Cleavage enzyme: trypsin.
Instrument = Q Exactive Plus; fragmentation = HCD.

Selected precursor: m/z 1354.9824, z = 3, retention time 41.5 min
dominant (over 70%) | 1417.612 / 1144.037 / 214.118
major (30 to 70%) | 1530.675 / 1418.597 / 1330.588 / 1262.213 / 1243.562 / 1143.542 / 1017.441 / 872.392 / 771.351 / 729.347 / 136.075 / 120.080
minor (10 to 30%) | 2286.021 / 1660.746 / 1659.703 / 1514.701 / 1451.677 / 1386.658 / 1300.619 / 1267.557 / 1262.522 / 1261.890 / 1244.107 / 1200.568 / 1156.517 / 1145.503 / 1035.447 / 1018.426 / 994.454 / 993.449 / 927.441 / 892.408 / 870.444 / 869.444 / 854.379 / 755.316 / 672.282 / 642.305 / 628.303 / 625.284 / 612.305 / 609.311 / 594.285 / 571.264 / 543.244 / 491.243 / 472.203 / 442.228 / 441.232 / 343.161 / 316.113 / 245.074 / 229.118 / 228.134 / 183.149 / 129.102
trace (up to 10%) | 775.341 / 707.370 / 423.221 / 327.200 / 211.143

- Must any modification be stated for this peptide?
  Negative.

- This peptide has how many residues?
  Number of residues: 37.

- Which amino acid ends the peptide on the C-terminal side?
  The residue is lysine (K).

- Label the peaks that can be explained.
  y1-18 at 129.10, imm. Y at 136.08, internal LP-28 at 183.15, internal LP at 211.14, b2 at 214.12, internal NI at 228.13, internal ID at 229.12, internal DE at 245.07, internal DEA at 316.11, b3 at 327.20, internal NID at 343.16, internal PITE at 441.23, b4 at 442.23, internal NIDE at 472.20, y4 at 491.24, b5 at 571.26, b6-17 at 625.28, y5 at 628.30, b6 at 642.31, y6 at 729.35, b7 at 771.35, b8-18 at 854.38, b8 at 872.39, y7 at 892.41, y8 at 993.45, y8 M+1 at 994.45, b9-18 at 1017.44, b9-17 at 1018.43, b9 at 1035.45, y20^2+ at 1143.54, y20^2+ M+1 at 1144.04, b11-18 at 1145.50, y9 at 1156.52, y10 at 1243.56, y11 at 1330.59, y12 at 1417.61, y28^2+ at 1514.70, y13 at 1530.68, y20 at 2286.02

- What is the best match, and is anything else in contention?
  VNIDEAETYGAEATLSLPITESVELSSSYTYTHSEQK - high

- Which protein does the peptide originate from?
  Iron-regulated outer membrane virulence protein (irgA, P0C6R0), residues 507 to 543.

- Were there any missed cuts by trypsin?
  No missed cleavages.

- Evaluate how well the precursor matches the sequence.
  Calc. m/z 1354.9778, error +3.4 ppm.